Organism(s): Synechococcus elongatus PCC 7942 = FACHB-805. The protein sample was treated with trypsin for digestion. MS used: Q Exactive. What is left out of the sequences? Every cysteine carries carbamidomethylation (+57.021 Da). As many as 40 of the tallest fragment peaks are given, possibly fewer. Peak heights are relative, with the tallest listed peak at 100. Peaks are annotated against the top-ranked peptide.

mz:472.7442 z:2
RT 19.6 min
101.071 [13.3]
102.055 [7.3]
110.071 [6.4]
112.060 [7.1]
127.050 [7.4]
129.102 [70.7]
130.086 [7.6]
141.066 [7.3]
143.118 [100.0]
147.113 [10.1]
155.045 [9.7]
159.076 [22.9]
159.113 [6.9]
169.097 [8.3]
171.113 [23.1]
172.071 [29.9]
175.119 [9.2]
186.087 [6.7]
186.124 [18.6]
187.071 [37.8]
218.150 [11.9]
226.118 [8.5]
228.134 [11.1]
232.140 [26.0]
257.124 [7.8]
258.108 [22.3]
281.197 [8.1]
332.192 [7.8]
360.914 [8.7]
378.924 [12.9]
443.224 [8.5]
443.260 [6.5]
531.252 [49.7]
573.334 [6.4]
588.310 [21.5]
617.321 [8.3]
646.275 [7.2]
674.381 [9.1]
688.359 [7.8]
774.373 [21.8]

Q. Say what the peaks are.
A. 147.11 y1; 218.15 y2; 332.19 y3; 588.31 y6; 774.37 y8; 171.11 b2; 228.13 b3; 129.10 y1-H2O; 130.09 y1-NH3; 443.22 y4-NH3; 143.12 a2; 257.12 internal GAQ; 258.11 internal EGA; 101.07 Imm-Q; 102.06 Imm-E

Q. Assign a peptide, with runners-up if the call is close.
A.
1. GLGEGAQNAK	near certain

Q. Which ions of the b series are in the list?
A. b2 and b3.

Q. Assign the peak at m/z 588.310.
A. It is y6 at m/z 588.310: the last 6 residues (GAQNAK), charge 1+.

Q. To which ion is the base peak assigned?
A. Identity of m/z 143.118: a2 - the first 2 residues (GL), charge 1+, minus CO.

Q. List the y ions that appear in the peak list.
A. y1, y2, y3, y6 and y8.